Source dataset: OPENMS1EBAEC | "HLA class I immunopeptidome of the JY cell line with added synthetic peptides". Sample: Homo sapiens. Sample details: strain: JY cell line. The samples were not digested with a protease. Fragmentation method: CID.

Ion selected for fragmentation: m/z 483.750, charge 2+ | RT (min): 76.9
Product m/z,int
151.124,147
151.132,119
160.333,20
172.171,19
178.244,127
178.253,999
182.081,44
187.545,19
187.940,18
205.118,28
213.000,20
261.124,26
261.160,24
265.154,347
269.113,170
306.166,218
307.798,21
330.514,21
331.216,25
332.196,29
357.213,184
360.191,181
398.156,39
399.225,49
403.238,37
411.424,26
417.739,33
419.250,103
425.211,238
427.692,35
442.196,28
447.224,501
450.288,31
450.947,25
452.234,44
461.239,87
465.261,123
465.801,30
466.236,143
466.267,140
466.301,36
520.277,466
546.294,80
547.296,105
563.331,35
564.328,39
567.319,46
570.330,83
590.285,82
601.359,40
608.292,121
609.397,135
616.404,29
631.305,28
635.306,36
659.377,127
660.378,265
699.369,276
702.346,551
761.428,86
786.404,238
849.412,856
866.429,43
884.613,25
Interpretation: FLADPSAFV (prob. 99%)
Calculated monoisotopic mass: 965.4858 Da
Intensity explained: 34%
Neutral mass: 965.485 Da
Order not fixed by the main ion series: F1-L2, P5-S6
Peaks accounted for:
ion	m/z
b(8)	849.412
b(7)	702.346
b(4)	447.224
y(5)	520.277
y(2)	265.154
y(6)	635.306
b(3)	332.196
b(6)	631.305
b(2)	261.160
Another precursor seems to contribute: AVVEFLTSV [z=2] - y(2) 205.118, y(3) 306.166, b(4) 399.225, y(4) 419.250, b(5) 546.294, b(6) 659.377